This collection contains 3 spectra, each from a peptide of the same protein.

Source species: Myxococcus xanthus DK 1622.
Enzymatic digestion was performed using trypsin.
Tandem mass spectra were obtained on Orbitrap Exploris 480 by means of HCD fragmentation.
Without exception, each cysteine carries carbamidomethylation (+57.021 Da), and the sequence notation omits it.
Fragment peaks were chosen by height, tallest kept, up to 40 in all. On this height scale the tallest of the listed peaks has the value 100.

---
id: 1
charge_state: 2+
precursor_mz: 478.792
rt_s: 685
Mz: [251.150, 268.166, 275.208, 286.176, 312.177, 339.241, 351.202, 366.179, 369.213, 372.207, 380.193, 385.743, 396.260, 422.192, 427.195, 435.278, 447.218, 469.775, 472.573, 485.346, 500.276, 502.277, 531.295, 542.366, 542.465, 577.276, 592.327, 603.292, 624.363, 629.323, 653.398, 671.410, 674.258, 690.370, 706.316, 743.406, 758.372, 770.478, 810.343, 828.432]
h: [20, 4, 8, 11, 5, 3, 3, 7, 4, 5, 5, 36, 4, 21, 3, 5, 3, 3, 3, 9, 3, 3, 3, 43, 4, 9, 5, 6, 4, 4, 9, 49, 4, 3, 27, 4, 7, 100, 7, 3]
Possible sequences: {"SVVEGPLKK": "firm"}
Annotation: 268.166 is b(3)-H2O | 275.208 is y(2) | 286.176 is b(3) | 339.241 is internal PLK | 385.743 is y(7)²⁺ | 396.260 is internal GPLK | 435.278 is y(8)²⁺ | 485.346 is y(4) | 542.366 is y(5) | 653.398 is y(6)-H2O | 671.410 is y(6) | 770.478 is y(7)

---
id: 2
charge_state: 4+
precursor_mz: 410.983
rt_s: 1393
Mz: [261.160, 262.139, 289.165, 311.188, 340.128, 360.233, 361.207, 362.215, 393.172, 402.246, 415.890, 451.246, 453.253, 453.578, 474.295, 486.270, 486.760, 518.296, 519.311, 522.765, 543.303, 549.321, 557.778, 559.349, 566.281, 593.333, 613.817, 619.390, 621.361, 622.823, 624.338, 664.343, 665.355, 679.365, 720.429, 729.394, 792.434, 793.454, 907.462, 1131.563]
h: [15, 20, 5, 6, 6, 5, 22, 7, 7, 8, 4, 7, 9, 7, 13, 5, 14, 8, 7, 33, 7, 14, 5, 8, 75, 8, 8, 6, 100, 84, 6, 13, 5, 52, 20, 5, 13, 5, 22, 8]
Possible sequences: {"ALVLISHDKDFLNR": "firm"}
Annotation: 261.160 is internal FL | 289.165 is y(2) | 340.128 is internal SHD | 402.246 is y(3) | 486.270 is y(12)³⁺ | 522.765 is y(8)²⁺ | 549.321 is y(4) | 566.281 is y(9)²⁺ | 613.817 is y(10)-H2O²⁺ | 622.823 is y(10)²⁺ | 664.343 is y(5) | 679.365 is y(11)²⁺ | 792.434 is y(6) | 907.462 is y(7) | 1131.563 is y(9)

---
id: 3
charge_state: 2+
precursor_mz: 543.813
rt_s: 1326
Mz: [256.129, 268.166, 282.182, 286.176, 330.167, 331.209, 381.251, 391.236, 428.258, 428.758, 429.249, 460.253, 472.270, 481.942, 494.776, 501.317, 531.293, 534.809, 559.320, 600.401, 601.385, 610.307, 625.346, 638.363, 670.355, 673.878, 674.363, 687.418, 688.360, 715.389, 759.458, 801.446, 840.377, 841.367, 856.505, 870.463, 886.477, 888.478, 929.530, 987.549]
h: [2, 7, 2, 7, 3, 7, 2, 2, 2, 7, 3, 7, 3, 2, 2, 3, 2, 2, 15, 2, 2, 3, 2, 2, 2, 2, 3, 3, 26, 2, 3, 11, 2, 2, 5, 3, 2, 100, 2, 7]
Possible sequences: {"VVSLEVEGVR": "firm"}
Annotation: 268.166 is b(3)-H2O | 286.176 is b(3) | 330.167 is internal SLE | 331.209 is y(3) | 381.251 is b(4)-H2O | 460.253 is y(4) | 534.809 is p-H2O²⁺ | 559.320 is y(5) | 670.355 is y(6)-H2O | 688.360 is y(6) | 801.446 is y(7) | 870.463 is y(8)-H2O | 888.478 is y(8) | 987.549 is y(9)

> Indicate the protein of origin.
Probable ATP-binding protein YbiT (MXAN_3339, Q1D735).

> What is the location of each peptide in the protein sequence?
ALVLISHDKDFLNR (212-225), VVSLEVEGVR (230-239), SVVEGPLKK (578-586).

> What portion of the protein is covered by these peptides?
The peptides include 33 of the 657 residues of the protein (5%).